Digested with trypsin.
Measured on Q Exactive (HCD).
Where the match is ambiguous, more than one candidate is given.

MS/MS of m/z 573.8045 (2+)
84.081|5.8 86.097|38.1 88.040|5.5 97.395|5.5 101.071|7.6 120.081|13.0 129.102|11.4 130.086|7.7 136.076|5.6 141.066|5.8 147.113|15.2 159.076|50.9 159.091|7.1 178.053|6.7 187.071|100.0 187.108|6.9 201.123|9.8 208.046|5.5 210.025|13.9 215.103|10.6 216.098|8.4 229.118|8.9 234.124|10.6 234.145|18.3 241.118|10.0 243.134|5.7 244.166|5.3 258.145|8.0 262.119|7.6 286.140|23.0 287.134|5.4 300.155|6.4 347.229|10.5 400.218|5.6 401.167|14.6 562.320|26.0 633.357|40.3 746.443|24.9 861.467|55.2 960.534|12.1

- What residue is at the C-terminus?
  K, that is, lysine.

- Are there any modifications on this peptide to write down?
  No, none to report.

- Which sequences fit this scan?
  DAVDLASQISK
Est. probability: 99%

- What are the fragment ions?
  187.071 is b(2) | 861.467 is y(8) | 159.076 is a(2) | 633.357 is y(6) | 86.097 is immonium L/I | 562.320 is y(5) | 746.443 is y(7) | 286.140 is b(3) | 234.145 is y(2) | 147.113 is y(1) | 401.167 is b(4) | 960.534 is y(9) | 129.102 is y(1)-H2O | 215.103 is int. VD | 347.229 is y(3) | 201.123 is int. IS | 229.118 is int. DL | 216.098 is int. SQ | 258.145 is a(3) | 130.086 is y(1)-NH3 | 101.071 is immonium Q | 187.108 is int. VD-CO | 300.155 is int. DLA | 84.081 is immonium K-NH3 | 400.218 is int. LASQ | 88.040 is a(1) | 287.134 is int. ASQ